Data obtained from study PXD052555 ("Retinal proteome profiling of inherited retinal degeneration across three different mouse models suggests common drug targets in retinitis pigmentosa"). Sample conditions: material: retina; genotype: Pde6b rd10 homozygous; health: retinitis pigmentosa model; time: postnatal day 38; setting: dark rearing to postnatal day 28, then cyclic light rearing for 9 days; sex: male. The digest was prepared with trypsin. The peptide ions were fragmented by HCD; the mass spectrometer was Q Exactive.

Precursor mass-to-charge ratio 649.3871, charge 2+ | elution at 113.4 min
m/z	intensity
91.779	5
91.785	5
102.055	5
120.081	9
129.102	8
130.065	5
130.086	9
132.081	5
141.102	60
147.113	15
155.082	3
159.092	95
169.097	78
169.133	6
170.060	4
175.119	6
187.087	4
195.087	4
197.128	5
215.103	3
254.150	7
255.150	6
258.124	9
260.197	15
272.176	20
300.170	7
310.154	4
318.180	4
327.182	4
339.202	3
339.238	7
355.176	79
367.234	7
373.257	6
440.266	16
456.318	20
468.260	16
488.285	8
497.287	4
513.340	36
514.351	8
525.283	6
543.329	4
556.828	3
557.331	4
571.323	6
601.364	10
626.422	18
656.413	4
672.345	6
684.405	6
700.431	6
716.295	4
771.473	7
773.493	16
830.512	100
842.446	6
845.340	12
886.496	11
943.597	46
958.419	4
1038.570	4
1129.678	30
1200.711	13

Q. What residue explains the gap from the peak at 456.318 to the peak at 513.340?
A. Between the peaks lies a gap of 57.022, matching glycine (G), for which the residue mass is 57.021.

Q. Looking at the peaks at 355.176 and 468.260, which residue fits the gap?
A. Between the peaks lies a gap of 113.084, matching leucine or isoleucine (L/I), for which the residue mass is 113.084.

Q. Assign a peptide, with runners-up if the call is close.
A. {"PAWLGFLGPVIK": "near certain"}

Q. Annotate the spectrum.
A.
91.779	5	?
91.785	5	?
102.055	5	?
120.081	9	immonium F
129.102	8	y1-H2O
130.065	5	?
130.086	9	y1-NH3
132.081	5	?
141.102	60	a2
147.113	15	y1
155.082	3	internal GP
159.092	95	immonium W
169.097	78	b2
169.133	6	internal PV-CO
170.060	4	?
175.119	6	?
187.087	4	?
195.087	4	?
197.128	5	internal PV
215.103	3	?
254.150	7	internal GPV
255.150	6	?
258.124	9	internal AW
260.197	15	y2
272.176	20	internal WL-CO
300.170	7	internal WL
310.154	4	?
318.180	4	internal LGF
327.182	4	a3
339.202	3	?
339.238	7	?
355.176	79	b3
367.234	7	internal LGPV
373.257	6	?
440.266	16	a4
456.318	20	y4
468.260	16	b4
488.285	8	?
497.287	4	a5
513.340	36	y5
514.351	8	?
525.283	6	b5
543.329	4	?
556.828	3	y10-NH3++
557.331	4	y10-NH3++ iso1
571.323	6	?
601.364	10	?
626.422	18	y6
656.413	4	?
672.345	6	b6
684.405	6	?
700.431	6	?
716.295	4	?
771.473	7	?
773.493	16	y7
830.512	100	y8
842.446	6	?
845.340	12	?
886.496	11	?
943.597	46	y9
958.419	4	?
1038.570	4	b10
1129.678	30	y10
1200.711	13	y11

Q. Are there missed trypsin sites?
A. Missed cleavages: none.

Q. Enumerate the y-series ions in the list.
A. y1, y2, y4, y5, y6, y7, y8, y9, y10 and y11.

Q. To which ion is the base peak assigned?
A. m/z 830.512, ion y8, the last 8 residues (GFLGPVIK), charge 1+.